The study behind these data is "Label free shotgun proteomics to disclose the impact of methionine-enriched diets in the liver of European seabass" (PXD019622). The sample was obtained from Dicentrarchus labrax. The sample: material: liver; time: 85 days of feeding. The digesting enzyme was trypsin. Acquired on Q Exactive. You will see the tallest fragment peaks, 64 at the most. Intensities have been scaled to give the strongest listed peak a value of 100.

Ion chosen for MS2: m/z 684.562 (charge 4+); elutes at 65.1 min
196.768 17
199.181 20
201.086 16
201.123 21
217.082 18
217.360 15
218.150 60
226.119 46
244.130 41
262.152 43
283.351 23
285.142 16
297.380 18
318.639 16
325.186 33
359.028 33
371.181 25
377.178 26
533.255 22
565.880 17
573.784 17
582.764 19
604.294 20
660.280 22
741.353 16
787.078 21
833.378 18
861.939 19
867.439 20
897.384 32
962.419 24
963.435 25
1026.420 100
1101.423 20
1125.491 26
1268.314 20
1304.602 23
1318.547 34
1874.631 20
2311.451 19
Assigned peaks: 218.15 y2; 533.26 y5; 604.29 y6; 741.35 y7; 371.18 y7++; 1318.55 y12; 1304.60 b10; 201.12 y2-NH3
Best match: MDKEETRDWILPSDYDHADAEAK, probability 90%
Share of listed intensity explained: 21%
Backbone bonds with an ion: 6 of 22
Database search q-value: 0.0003
Organism: Dicentrarchus labrax
Order not shown by the fragments: M1-I10, P12-D16, D19-E21, A22-K23